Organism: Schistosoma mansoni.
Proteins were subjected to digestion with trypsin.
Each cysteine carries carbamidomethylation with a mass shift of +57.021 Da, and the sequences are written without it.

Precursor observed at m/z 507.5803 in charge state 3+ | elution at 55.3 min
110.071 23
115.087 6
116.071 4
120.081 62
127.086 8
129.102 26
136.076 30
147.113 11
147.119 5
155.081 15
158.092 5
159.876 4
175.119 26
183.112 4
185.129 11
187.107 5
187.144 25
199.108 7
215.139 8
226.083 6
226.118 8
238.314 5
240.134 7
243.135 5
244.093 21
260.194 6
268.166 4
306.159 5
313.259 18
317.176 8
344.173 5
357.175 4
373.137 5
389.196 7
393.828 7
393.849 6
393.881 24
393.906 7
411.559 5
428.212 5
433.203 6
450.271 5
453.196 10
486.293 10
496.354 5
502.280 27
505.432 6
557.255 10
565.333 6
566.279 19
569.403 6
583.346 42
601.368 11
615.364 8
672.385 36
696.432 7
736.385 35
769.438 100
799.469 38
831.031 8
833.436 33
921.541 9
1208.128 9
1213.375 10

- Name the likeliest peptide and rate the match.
  #1 LAENEMPGLIM(+15.99)MR 0.90
#2 LAENEMPGLIMM(+15.99)R 0.05

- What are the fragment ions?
  y7-CH4SO (769.44); y6-CH4SO (672.39); y6 (736.39); y7 (833.44); y4-CH4SO (502.28); y1 (175.12); y4 (566.28); b2 (185.13); y3 (453.20); b5 (557.26); y5-CH4SO (615.36); y3-CH4SO (389.20); b4 (428.21); y1-NH3 (158.09); y2 (306.16)
Another precursor seems to contribute: GSIEDVPQLPPLEK, 3+, precursor 507.94. Ions: y1 (147.11); y4 (486.29); y5 (583.35); y6 (696.43); y8 (921.54)